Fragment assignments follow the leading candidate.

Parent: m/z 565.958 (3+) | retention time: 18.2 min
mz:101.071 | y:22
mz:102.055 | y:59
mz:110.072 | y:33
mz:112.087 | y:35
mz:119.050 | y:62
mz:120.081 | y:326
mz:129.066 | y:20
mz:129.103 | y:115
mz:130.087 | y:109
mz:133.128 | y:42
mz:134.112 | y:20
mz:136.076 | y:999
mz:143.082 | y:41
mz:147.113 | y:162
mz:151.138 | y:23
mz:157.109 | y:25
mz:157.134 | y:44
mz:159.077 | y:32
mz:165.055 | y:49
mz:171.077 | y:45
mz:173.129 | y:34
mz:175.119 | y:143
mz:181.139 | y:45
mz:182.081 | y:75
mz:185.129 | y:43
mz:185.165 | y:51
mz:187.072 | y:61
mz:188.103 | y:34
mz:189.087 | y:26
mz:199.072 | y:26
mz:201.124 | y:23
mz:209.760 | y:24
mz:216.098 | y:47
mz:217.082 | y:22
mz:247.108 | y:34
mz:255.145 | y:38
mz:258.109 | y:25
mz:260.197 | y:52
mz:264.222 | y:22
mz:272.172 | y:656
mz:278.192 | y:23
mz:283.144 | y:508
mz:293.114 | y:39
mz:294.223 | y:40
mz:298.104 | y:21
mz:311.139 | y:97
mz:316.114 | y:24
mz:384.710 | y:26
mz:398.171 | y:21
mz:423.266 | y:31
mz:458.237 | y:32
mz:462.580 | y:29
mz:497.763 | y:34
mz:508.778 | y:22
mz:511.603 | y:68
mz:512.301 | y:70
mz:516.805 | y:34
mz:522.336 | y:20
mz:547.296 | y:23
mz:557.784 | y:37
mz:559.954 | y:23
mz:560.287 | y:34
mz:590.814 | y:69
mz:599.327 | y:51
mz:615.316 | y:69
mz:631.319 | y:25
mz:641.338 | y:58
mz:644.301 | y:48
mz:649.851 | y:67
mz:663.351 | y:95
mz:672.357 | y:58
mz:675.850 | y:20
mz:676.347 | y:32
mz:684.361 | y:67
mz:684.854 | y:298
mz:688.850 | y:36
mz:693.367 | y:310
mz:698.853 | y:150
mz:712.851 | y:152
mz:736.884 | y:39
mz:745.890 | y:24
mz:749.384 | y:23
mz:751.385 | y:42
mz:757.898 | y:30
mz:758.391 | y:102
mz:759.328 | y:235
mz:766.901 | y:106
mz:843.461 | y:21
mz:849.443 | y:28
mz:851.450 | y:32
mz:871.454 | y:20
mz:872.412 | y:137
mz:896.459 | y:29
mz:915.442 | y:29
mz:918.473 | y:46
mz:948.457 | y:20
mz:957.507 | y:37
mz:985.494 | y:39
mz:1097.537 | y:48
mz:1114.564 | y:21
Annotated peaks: 102.055 [imm(E)]; 112.087 [imm(R-NH3)]; 120.081 [imm(F)]; 136.076 [imm(Y)]; 157.109 [y1-H2O+]; 159.077 [GE-CO internal]; 171.077 [ST-H2O internal]; 175.119 [y1+]; 187.072 [GE internal]; 189.087 [ST internal]; 255.145 [y2-NH3+]; 272.172 [y2+]; 283.144 [a2+]; 311.139 [b2+]; 384.710 [y7++]; 398.171 [b3+]; 458.237 [y4+]; 462.580 [y13+++]; 497.763 [y9-NH3++]; 511.603 [y14+++]; 547.296 [y10-NH3++]; 559.954 [p-H2O+++]; 560.287 [p-NH3+++]; 590.814 [y11-NH3++]; 599.327 [y11++]; 641.338 [y12-NH3++]; 649.851 [y12++]; 684.361 [y13-H2O++]; 684.854 [y13-NH3++]; 693.367 [y13++]; 712.851 [b13++]; 751.385 [y7-NH3+]; 757.898 [y14-H2O++]; 758.391 [y14-NH3++]; 766.901 [y14++]
Sequence: YFSTSVSRPGRGEPR
Probability correct: 99%
Chemical formula: C73H114N24O23; Calculated monoisotopic mass: 1694.8489 Da; Explained intensity: 61%; Cleavages seen: 8 of 14; Order not fixed by the main ion series: S5-R8, P9-R11, G12-E13

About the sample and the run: The specimen is from Homo sapiens. Experimental condition: material: T lymphocyte nuclei; silac mix: resting vs IL-2 stimulated 5 min. For these spectra the fragmentation method was HCD.